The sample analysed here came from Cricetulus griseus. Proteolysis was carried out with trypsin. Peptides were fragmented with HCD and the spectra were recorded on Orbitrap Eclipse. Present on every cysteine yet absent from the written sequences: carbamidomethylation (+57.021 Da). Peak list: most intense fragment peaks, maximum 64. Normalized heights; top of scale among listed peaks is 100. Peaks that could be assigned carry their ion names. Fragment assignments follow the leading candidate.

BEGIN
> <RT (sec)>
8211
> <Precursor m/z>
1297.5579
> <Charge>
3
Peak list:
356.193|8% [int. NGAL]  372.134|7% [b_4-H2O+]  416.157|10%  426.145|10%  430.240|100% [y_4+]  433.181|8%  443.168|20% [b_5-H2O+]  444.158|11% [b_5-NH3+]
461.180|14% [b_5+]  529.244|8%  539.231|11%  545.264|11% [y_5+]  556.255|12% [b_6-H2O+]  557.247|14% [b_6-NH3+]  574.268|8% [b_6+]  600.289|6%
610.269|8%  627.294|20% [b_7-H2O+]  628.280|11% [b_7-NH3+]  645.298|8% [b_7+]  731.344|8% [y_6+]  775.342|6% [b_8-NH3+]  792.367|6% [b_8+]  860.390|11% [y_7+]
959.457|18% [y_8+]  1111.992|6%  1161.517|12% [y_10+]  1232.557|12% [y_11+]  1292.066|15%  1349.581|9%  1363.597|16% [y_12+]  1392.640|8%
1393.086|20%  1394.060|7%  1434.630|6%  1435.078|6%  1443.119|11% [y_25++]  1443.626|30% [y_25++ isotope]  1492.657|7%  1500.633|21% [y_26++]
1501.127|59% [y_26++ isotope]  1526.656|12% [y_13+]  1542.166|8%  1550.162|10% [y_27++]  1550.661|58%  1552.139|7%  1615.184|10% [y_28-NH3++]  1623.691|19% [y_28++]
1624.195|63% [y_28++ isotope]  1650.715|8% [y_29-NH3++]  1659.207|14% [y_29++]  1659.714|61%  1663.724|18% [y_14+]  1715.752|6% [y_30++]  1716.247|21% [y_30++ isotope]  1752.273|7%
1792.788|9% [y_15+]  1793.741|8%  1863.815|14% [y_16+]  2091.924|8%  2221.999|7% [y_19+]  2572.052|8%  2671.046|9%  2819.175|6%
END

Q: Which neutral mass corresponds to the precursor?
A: Mass (neutral) 3889.652 Da, computed as (m/z − 1.00728) × 3.

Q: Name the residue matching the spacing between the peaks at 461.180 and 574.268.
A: It works out to 113.088, which fits leucine or isoleucine (L/I) (residue mass 113.084).

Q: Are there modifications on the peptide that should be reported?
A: No modifications to list.

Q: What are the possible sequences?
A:
* SMNGALAFVDTSDCTVMNIAEHYMASDVEWDPTGR, probability 0.99